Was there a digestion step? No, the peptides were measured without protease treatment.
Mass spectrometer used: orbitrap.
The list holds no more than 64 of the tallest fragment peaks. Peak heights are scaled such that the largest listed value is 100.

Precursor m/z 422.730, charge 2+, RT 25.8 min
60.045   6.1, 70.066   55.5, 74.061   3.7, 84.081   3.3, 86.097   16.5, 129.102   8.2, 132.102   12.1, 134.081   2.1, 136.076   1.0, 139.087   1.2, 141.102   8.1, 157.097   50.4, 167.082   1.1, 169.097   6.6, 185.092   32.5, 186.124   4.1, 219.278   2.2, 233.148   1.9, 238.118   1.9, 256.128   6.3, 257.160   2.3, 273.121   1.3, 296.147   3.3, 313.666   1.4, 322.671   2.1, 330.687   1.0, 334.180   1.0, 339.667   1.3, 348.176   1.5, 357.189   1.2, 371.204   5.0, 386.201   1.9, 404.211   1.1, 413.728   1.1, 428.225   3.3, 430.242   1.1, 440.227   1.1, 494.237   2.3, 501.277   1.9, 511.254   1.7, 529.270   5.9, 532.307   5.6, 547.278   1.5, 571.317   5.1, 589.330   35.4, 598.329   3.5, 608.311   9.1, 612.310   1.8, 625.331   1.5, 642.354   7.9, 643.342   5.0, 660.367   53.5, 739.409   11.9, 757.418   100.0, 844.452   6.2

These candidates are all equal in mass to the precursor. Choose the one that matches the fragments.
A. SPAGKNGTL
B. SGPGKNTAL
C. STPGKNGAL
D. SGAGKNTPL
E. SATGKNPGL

Best fit: A
Matched fragment ions of the b and y series: 11 for A, 3 for B, 3 for C, 4 for D and 3 for E.

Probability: 99%
Interpreted peaks: 132.102 y1; 233.148 y2; 404.211 y4; 532.307 y5; 589.330 y6; 660.367 y7; 330.687 y7^2; 757.418 y8; 185.092 b2; 256.128 b3; 612.310 b7; 386.201 y4-18; 571.317 y6-18; 642.354 y7-18; 643.342 y7-17; 739.409 y8-18; 167.082 b2-18; 238.118 b3-18; 348.176 b8-18^2; 60.045 a1; 157.097 a2; 413.728 precursor-18^2; 844.452 precursor; 141.102 int(PA-28); 169.097 int(PA); 186.124 int(GK); 257.160 int(AGK); 273.121 int(NGT); 357.189 int(GKNG); 371.204 int(AGKN); 70.066 imm. P; 74.061 imm. T; 84.081 imm. K-17; 86.097 imm. L/I